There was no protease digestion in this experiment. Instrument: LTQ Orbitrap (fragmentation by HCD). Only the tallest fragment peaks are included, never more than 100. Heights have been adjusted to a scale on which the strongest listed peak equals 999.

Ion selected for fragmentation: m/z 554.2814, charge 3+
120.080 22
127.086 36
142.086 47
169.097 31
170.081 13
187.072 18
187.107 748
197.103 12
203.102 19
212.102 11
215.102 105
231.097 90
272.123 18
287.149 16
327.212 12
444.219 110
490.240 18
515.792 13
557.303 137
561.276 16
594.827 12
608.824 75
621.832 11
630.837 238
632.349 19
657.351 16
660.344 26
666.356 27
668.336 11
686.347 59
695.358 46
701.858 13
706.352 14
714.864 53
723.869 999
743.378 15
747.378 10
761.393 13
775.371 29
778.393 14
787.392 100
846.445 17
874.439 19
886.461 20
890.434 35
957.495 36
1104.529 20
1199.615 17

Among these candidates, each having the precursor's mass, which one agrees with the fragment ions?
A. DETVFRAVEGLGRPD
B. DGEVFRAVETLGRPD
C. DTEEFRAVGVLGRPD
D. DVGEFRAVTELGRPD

D
Match counts for b and y ions: 6 for A, 10 for B, 4 for C and 15 for D.

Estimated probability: 99%
Assignments:
120.080 → imm F
187.072 → int GE
187.107 → a2
215.102 → b2
231.097 → y2
272.123 → b3
327.212 → int RAV
444.219 → y4
490.240 → int GEFR
557.303 → y5
621.832 → y11-H2O^2+
630.837 → y11^2+
668.336 → y6-H2O
686.347 → y6
695.358 → y12^2+
714.864 → y13-H2O^2+
723.869 → y13^2+
747.378 → a7
775.371 → b7
787.392 → y7
846.445 → a8
874.439 → b8
886.461 → y8
957.495 → y9
1104.529 → b10